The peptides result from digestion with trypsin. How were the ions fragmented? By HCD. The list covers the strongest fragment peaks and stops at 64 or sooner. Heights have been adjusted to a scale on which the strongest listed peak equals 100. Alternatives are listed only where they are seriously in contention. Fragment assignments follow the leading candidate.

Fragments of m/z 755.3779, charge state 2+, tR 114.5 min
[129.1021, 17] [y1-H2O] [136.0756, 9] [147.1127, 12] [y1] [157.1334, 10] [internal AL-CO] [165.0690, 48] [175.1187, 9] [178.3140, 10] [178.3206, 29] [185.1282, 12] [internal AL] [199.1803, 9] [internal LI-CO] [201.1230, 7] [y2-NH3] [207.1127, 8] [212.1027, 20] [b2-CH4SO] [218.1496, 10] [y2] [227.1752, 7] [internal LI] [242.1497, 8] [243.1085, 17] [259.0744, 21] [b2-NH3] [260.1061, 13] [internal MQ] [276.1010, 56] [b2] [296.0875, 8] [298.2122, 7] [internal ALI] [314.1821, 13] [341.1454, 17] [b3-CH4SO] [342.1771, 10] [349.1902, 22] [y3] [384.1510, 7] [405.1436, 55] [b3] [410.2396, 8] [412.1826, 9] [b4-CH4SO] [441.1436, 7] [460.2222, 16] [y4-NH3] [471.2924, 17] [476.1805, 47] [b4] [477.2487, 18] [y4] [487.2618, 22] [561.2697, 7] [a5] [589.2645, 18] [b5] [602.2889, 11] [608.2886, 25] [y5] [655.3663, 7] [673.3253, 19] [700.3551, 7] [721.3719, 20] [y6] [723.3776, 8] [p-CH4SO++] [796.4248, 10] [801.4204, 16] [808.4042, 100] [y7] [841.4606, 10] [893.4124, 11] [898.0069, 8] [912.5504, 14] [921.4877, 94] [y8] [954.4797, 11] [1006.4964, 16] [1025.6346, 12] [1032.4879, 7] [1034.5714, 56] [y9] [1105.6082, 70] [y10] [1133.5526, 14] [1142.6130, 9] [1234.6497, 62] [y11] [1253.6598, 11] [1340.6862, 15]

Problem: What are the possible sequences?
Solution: M[Oxidation]QEALISLMQMAK (99%)